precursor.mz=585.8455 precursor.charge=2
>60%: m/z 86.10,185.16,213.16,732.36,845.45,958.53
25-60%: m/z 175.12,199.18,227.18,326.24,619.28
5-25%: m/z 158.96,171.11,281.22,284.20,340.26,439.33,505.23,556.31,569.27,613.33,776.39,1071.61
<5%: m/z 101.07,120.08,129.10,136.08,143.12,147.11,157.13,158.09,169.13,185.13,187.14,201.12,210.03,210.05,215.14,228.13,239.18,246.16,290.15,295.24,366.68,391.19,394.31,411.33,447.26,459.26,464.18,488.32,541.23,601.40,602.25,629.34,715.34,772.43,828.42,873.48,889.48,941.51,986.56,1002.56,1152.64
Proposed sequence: VLLLINNTDR, 99%
Elemental formula: C51H91N15O16
Monoisotopic mass: 1169.6768 Da
Explained intensity: 84%
From protein: Putative adhesin (NCAV_1344, A0A2K5AS86)
Organism: Candidatus Nitrosocaldus
Precursor neutral mass: 1169.676 Da
Order taken from the database: none
Ions assigned: immonium L/I at 86.10 | y1-NH3 at 158.09 | y1 at 175.12 | a2 at 185.16 | internal LL-CO at 199.18 | b2 at 213.16 | internal LL at 227.18 | internal IN at 228.13 | y2 at 290.15 | b3 at 326.24 | internal LLL at 340.26 | y6++ at 366.68 | y3 at 391.19 | a4 at 411.33 | b4 at 439.33 | y4 at 505.23 | y5-NH3 at 602.25 | y5 at 619.28 | y6-NH3 at 715.34 | y6 at 732.36 | y7-NH3 at 828.42 | y7 at 845.45 | y8-NH3 at 941.51 | y8 at 958.53 | y9 at 1071.61

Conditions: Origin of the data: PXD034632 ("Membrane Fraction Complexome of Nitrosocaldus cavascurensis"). The sample was sourced from Candidatus Nitrosocaldus cavascurensis. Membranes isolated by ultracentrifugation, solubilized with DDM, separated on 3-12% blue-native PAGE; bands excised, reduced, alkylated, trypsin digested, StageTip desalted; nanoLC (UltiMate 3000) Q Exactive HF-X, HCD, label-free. Sample conditions: material: cell membrane fraction; medium: freshwater medium with 1 mM ammonium chloride and 1 mM pyruvate; setting: bioreactor batch culture at 68 °C, pH 7.0; extract: n-dodecyl-beta-D-maltoside solubilized membrane proteins, blue-native PAGE gel bands. The proteins were cleaved with trypsin. The peak lists were processed by MaxQuant, which moves fragments of known charge to their 1+ m/z.